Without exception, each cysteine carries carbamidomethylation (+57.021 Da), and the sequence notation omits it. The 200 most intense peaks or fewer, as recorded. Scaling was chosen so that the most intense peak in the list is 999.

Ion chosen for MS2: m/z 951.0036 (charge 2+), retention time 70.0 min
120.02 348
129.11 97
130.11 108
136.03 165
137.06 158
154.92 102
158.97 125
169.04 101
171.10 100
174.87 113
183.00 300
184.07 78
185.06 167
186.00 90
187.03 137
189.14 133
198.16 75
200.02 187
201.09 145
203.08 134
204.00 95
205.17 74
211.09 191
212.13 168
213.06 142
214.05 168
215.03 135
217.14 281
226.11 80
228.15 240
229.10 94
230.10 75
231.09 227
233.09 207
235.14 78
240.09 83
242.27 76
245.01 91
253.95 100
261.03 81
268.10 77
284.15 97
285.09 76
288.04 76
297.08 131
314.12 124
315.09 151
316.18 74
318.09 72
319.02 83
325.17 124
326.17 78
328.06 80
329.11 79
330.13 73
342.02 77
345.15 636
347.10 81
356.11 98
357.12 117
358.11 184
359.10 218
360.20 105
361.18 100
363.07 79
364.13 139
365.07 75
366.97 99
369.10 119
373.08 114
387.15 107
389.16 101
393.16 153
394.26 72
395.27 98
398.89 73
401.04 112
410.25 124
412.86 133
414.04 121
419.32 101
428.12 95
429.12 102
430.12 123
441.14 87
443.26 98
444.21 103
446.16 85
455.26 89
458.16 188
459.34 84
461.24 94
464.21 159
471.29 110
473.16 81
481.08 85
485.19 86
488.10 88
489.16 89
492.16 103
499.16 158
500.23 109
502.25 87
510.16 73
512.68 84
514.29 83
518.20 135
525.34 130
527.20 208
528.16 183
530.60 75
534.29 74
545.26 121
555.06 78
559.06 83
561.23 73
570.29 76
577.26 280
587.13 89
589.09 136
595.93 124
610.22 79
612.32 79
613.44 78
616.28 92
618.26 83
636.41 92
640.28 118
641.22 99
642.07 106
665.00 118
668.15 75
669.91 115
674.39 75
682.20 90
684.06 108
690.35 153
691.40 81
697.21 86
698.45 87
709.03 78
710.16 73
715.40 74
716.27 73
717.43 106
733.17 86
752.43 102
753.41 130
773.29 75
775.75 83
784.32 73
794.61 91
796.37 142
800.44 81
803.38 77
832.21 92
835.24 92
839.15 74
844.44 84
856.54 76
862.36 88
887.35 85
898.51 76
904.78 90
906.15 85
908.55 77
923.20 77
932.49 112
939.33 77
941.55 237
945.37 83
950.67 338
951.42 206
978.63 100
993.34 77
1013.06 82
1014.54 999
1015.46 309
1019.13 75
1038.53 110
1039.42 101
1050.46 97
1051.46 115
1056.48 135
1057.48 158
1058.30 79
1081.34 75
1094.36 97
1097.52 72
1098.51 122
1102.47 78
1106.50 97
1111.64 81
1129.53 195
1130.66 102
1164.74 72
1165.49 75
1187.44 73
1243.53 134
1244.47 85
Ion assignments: 203.08 [a2]; 231.09 [b2]; 288.04 [y2-18]; 328.06 [b3-17]; 345.15 [b3]; 393.16 [y3]; 441.14 [b4-17]; 446.16 [y4-18]; 458.16 [b4]; 464.21 [y4]; 527.20 [b5-18]; 545.26 [b5]; 577.26 [y5]; 640.28 [b6-18]; 690.35 [y6]; 691.40 [y6 isotope]; 715.40 [b7]; 803.38 [y7]; 887.35 [b9]; 1014.54 [y9]; 1015.46 [y9 isotope]; 1098.51 [b11]; 1129.53 [y10]; 1130.66 [y10 isotope]; 1243.53 [y12]; 1244.47 [y12 isotope]
Peptide: MVNLSLGGDPNLILASMR
How sure: firm
Modified residues: none; Calculated mass: 1899.9910 Da; Share of listed intensity explained: 21%; Cleavages seen: 13 of 17; Protein match: Protein SLF1 (SLF1, Q12034); Species: Saccharomyces cerevisiae; Stretches of unproven order: M1-V2, P10-N11, S16-R18

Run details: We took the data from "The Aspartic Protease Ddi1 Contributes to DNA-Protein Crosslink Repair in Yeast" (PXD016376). organism=Saccharomyces cerevisiae. Sample conditions: material: chromatin fraction. Enzyme used for proteolysis: trypsin. Spectra from Orbitrap Fusion, fragmentation method HCD. MS2 resolution: low (0.5 m/z tolerance).